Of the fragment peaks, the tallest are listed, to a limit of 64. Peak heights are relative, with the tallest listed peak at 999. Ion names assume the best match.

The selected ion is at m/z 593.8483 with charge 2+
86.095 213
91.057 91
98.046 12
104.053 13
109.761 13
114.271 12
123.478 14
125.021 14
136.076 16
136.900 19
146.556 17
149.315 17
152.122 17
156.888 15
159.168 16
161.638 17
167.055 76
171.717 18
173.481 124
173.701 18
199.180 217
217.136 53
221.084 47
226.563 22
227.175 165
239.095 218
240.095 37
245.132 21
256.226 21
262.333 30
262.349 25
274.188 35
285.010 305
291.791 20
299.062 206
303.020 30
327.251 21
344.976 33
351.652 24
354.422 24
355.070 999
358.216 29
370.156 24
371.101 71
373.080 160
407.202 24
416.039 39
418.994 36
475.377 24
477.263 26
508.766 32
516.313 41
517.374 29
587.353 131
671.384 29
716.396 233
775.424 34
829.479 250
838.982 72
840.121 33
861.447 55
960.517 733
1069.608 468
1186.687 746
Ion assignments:
imm. L/I	86.095
imm. M	104.053
a2	199.180
b2	227.175
y2	274.188
b3	358.216
y4	516.313
y5	587.353
b6	671.384
y6	716.396
y7	829.479
y8	960.517
b9	1069.608
precursor	1186.687
Call: IIMLEALERV (99%)
Modified residues: none | Precursor error: +2.5 ppm | Matched intensity: 50% | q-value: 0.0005 | Order not shown by the fragments: L7-E8

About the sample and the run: The material is from Homo sapiens. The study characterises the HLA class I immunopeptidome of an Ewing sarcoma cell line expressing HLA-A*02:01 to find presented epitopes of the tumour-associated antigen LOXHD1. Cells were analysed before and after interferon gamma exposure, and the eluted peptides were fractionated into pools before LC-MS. The sample: run type: fraction series; strain: SK-N-MC expressing HLA-A*02:01; material: cells; health: Ewing sarcoma; treatment: untreated; extract: HLA class I peptides (bb7.2 immunoprecipitation); fraction: 3. Take into account that no protease digestion was applied to these peptides. For these measurements the instrument was Orbitrap Fusion.